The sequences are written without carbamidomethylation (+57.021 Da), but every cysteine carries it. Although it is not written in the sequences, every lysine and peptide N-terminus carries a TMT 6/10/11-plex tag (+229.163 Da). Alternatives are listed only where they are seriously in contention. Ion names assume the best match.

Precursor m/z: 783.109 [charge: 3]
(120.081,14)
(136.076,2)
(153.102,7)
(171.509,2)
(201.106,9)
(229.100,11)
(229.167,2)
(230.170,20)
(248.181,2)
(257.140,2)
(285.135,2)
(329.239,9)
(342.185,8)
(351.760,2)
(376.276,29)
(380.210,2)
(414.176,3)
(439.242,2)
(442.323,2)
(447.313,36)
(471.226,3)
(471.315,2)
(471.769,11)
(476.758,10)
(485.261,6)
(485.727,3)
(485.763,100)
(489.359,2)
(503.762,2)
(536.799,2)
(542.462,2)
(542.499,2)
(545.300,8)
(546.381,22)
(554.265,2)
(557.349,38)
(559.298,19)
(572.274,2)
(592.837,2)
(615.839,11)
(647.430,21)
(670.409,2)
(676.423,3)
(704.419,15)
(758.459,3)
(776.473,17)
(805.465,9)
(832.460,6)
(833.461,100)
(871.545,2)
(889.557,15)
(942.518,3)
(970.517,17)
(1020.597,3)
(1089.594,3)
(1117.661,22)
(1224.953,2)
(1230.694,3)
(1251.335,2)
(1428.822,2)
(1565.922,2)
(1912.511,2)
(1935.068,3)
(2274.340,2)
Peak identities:
ion	m/z
b5	833.461
b6(2+)	485.763
b3	557.349
y2	447.313
y1	376.276
y3	546.381
y4	647.430
tag ion	230.170
b7(2+)	559.298
b6	970.517
y5	776.473
b4	704.419
y6	889.557
imm. F	120.081
int(PM)	229.100
b8(2+)	615.839
b6-H2O(2+)	476.758
a5	805.465
int(PM-CO)	201.106
b1	329.239
int(LPM)	342.185
int(PMLQ[+0.9840])	471.226
int(FEH)	414.176
y5-H2O	758.459
y7	1020.597
a4	676.423
y6-H2O	871.545
b2	442.323
int(HF)	285.135
int(PMLQ[+0.9840]T)	572.274
int(HF-CO)	257.140
Candidate: VLDFEHFLPMLQ[+0.9840]TVAK (very strong, 99%)
Elemental formula: C105[13C]8H177N21[15N]2O28S
Theoretical neutral mass: 2346.3063 Da
Explained intensity: 82%
Bond coverage: 15 of 15
Protein match: Myosin light polypeptide 6 (MYL6, P60660)
Stretches of unproven order: none

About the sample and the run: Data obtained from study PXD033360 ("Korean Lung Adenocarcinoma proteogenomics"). The sample analysed here came from Homo sapiens. Experimental condition: material: lung tissue; clinical group: never-smoker lung adenocarcinoma without EGFR or ALK alteration; extract: tryptic peptides, high-pH reversed-phase fraction, global proteome; fraction: 12. Protease for the digest: trypsin. The instrument was Q Exactive, and the fragmentation method was HCD.